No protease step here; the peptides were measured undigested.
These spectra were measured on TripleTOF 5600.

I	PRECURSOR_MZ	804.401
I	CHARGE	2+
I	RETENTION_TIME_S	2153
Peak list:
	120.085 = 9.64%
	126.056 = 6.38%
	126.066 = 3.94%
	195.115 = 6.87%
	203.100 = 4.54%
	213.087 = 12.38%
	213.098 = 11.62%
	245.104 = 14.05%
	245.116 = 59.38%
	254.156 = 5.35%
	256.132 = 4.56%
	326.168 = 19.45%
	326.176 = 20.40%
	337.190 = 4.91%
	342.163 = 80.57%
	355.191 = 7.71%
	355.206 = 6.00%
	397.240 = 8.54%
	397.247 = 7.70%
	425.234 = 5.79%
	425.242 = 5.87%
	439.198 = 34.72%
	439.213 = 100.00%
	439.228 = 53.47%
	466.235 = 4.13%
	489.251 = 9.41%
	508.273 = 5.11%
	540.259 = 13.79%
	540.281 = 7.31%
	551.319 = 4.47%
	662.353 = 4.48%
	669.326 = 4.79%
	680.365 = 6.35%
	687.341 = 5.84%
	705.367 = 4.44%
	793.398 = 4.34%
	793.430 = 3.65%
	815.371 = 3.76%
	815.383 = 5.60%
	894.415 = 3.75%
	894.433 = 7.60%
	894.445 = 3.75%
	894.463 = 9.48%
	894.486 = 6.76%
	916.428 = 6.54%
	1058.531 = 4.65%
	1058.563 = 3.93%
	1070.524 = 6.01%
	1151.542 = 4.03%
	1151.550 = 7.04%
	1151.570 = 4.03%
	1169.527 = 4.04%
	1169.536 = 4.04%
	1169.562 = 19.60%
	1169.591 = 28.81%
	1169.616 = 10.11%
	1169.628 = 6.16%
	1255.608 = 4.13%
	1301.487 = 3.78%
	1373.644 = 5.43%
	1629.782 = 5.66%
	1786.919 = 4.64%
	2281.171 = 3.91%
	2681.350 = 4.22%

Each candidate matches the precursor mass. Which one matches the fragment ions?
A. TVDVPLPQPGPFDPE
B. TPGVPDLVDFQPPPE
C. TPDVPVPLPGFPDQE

It is B, TPGVPDLVDFQPPPE. b and y ions matched to peaks: 1 for A, 8 for B and 0 for C.

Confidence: firm
Assigned peaks:
195.12 int PP
213.09 int PD
245.12 y(2)
256.13 b(3)
337.19 b(4)-18
342.16 y(3)
355.19 b(4)
425.24 int VPDL
439.21 y(4)
466.24 int PGVPD
662.35 b(7)-18
680.37 b(7)
687.34 int PDLVDF
894.46 b(9)
1151.57 b(11)-18
1169.59 b(11)